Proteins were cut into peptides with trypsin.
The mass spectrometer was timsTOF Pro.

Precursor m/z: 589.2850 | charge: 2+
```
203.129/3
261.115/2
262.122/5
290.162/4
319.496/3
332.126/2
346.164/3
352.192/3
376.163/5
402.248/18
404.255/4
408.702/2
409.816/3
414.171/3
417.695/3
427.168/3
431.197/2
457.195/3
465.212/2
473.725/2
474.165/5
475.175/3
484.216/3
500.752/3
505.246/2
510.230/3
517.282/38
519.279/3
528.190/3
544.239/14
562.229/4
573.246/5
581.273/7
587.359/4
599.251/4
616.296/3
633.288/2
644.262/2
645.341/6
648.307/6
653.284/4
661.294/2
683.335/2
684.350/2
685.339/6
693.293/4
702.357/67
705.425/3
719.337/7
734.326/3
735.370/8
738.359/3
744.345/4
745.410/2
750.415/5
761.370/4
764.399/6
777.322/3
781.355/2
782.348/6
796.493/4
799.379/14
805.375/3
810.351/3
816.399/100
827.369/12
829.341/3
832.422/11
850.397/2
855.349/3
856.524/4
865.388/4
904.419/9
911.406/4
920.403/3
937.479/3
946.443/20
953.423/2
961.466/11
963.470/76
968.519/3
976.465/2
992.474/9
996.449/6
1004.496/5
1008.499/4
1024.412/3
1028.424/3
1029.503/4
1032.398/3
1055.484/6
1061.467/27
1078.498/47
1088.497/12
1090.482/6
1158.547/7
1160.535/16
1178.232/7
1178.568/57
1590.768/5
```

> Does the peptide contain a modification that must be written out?
No, none.

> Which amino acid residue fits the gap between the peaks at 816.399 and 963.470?
The spacing comes out at 147.071. That corresponds to phenylalanine (F), residue mass 147.068.

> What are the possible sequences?
VDFNNADLNR (99%)

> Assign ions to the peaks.
816.399 y7, 963.470 y8, 702.357 y6, 1078.498 y9, 1061.467 y9-NH3, 946.443 y8-NH3, 402.248 y3, 799.379 y7-NH3, 262.122 internal FN, 376.163 internal FNN, 661.294 b6, 684.350 y6-H2O, 473.725 y8-NH3(2+), 408.702 y7(2+)

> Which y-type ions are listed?
y3, y6, y7, y8 and y9.

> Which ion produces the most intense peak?
m/z 816.399 represents y7, namely the last 7 residues (NNADLNR), charge 1+.

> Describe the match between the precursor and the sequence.
By calculation the m/z is 589.2835, which means an error of +2.6 ppm.